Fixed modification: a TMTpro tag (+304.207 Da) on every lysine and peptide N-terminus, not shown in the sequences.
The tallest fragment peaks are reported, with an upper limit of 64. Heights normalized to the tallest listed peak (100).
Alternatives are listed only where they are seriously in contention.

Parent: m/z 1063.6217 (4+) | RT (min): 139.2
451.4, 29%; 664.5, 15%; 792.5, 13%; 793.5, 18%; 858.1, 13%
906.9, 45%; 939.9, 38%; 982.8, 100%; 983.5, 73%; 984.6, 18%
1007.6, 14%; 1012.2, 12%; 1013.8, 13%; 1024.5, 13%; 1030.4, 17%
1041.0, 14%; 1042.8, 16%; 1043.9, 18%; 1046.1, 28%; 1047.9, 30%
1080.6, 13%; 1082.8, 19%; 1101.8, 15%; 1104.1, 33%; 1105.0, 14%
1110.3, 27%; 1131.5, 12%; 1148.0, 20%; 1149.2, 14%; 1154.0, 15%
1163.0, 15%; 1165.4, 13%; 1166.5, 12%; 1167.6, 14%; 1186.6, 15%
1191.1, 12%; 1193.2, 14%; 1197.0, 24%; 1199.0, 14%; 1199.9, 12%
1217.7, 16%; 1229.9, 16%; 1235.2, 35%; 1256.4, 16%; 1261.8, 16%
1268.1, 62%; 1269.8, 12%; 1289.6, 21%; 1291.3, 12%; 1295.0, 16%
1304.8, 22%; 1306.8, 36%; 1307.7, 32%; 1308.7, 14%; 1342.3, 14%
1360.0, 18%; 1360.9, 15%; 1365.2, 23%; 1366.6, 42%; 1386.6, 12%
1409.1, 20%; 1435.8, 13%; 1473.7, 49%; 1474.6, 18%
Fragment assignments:
b18+++ 982.8
b26+++ 1268.1
b18++ 1473.7
b16+++ or y5+ 906.9
y14++ or b17+++ 939.9
y9+ 1306.8
y9+ M+1 1307.7
y1+ 451.4
b24+++ 1197.0
b17++ 1409.1
y4+ 793.5
b15++ 1295.0
b23+++ 1154.0
y3+ 664.5
y6+ 1007.6
y10+ 1435.8
b13+++ 792.5
y18++ 1291.3
b12++ 1131.5
Best match: MQIFVKTLTGKTITLEVEPSDTIENVK, probability 0.99
Modifications: only the fixed ones
Chemical formula: C167[13C]28H328N36[15N]8O56S
Calculated mass: 4250.4594 Da
Precursor mass error: -0.4 ppm
Bonds covered: 10 of 26
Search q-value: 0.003

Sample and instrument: Origin (species): Homo sapiens. Experimental condition: strain: HEK293T; material: cultured cells; extract: AHA-labelled newly synthesized proteins, streptavidin enrichment. Enzyme: trypsin. Instrument: Orbitrap Fusion Lumos (fragmentation by CID). Fragments were measured at unit resolution, so match them within 0.5 m/z.